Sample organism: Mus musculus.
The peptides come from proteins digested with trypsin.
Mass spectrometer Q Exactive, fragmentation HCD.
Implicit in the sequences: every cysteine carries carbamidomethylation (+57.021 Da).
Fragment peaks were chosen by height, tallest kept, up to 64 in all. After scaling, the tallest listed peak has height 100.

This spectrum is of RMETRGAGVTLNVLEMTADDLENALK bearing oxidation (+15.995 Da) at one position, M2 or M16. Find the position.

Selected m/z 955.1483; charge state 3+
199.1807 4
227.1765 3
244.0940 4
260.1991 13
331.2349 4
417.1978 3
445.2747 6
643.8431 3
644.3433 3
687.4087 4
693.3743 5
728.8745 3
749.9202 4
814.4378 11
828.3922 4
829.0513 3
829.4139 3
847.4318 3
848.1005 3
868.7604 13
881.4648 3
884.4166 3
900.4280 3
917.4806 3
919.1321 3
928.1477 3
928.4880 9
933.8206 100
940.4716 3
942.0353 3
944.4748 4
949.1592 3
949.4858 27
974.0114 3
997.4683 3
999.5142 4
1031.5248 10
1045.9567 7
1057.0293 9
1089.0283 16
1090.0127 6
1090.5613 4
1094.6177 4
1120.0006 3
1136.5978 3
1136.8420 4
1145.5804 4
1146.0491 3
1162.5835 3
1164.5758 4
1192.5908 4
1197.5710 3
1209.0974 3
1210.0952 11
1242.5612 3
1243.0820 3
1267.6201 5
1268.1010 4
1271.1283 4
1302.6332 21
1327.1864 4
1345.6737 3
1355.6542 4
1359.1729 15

The modification must be on M16, not on M2, to fit b13²⁺ at 693.3743, b14²⁺ at 749.9202 and b15²⁺ at 814.4378. Assigned site M16: RMETRGAGVTLNVLEM(ox)TADDLENALK.

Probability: 99%
Peaks accounted for:
m/z 260.1991: y2 +LK
m/z 331.2349: y3 +A
m/z 445.2747: y4 +N
m/z 687.4087: y6 +LE
m/z 917.4806: y8 +DD
m/z 417.1978: b3 +RME
m/z 643.8431: b12²⁺
m/z 693.3743: b13²⁺ +V
m/z 749.9202: b14²⁺ +L
m/z 814.4378: b15²⁺ +E
m/z 974.0114: b18²⁺ +M(ox)TA
m/z 1031.5248: b19²⁺ +D
m/z 1089.0283: b20²⁺ +D
m/z 1145.5804: b21²⁺ +L
m/z 1210.0952: b22²⁺ +E
m/z 1302.6332: b24²⁺ +NA
m/z 1359.1729: b25²⁺ +L
m/z 900.4280: y8-NH3
m/z 944.4748: y17-H2O²⁺
m/z 1345.6737: y25-NH3²⁺
m/z 940.4716: b9-H2O
m/z 933.8206: precursor-CH4SO³⁺
m/z 949.1592: precursor-H2O³⁺
m/z 949.4858: precursor-NH3³⁺
m/z 244.0940: int. EN
m/z 644.3433: b12²⁺ 13C